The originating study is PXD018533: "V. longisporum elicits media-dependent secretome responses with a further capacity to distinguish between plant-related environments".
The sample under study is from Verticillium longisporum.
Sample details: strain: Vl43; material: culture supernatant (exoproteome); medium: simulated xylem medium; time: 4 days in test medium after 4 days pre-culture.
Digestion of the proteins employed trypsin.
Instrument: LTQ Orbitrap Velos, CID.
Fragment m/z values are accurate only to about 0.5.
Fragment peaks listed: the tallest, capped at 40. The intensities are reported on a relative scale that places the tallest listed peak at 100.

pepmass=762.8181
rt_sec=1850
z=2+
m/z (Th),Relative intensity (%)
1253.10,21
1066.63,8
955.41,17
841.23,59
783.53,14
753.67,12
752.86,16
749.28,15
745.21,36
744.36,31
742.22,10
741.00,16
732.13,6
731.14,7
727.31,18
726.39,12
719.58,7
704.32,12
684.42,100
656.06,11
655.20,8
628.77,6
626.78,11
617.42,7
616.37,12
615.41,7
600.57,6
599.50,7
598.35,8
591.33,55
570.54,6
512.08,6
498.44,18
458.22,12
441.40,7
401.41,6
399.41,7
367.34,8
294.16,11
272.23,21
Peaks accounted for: 272.23 (y2 +PR) | 401.41 (y3 +E) | 458.22 (y4 +G) | 684.42 (y6 +PE) | 783.53 (y7 +V) | 955.41 (y9 +GD) | 591.33 (y11^2+ +PE) | 626.78 (y12^2+ +A) | 841.23 (b8) | 1066.63 (y10-H2O)
Call: C[+39.9949]EAPEGDVPEGEPR, 70%